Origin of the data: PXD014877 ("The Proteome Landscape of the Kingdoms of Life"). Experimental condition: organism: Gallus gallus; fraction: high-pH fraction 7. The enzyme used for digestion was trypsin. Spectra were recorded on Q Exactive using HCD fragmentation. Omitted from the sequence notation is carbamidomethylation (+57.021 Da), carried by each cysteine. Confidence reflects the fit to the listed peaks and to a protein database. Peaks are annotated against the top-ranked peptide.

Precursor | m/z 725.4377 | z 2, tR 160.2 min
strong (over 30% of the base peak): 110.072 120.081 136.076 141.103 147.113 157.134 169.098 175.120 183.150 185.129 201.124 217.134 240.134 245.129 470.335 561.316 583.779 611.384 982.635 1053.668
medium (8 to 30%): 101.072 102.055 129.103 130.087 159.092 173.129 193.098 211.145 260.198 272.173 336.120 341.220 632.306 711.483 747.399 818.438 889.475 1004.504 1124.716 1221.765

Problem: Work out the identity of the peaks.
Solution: {"a2": 201.12, "y12(2+)": 611.38, "y4": 470.34, "y10": 1053.67, "y1": 147.11, "y9": 982.64, "internal PAA": 240.13, "y1-H2O": 129.10, "imm Q": 101.07, "y6": 711.48, "y2": 260.20, "y11": 1124.72, "y12": 1221.77, "y1-NH3": 130.09, "a1": 102.06}

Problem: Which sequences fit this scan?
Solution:
  EVPAAGTLLQPIIK 99%